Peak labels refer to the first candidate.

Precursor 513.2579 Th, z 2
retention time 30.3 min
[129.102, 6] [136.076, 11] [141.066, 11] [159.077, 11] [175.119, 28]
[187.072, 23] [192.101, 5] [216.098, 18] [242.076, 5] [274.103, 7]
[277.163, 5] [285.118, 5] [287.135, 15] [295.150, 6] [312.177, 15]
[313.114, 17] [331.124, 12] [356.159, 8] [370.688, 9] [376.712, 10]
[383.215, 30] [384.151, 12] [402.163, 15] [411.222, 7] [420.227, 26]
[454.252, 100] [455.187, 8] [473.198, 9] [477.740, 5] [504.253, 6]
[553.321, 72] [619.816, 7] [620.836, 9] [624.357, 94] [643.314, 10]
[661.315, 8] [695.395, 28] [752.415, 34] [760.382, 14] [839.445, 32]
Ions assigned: 159.077 is a2; 175.119 is y1; 187.072 is b2; 216.098 is internal-SGA; 274.103 is b3; 277.163 is y5^2+; 287.135 is internal-SGAA; 295.150 is y2-NH3; 312.177 is y2; 313.114 is b4-H2O; 331.124 is b4; 376.712 is y8^2+; 383.215 is y3; 384.151 is b5-H2O; 402.163 is b5; 411.222 is y9-H2O^2+; 420.227 is y9^2+; 454.252 is y4; 455.187 is b6-H2O; 473.198 is b6; 477.740 is y10^2+; 504.253 is p-H2O^2+; 553.321 is y5; 624.357 is y6; 695.395 is y7; 752.415 is y8; 839.445 is y9
Best hit: ADSGAAVAAHR 99%
PTMs: none; Monoisotopic mass: 1024.5050 Da; Mass error: -3.7 ppm; Explained intensity: 86%; Protein: E3 ubiquitin-protein ligase RNF115 (RNF115, Q9Y4L5); Order not fixed by the main ion series: none

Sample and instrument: The sample under study is from Homo sapiens. Frag. method: HCD.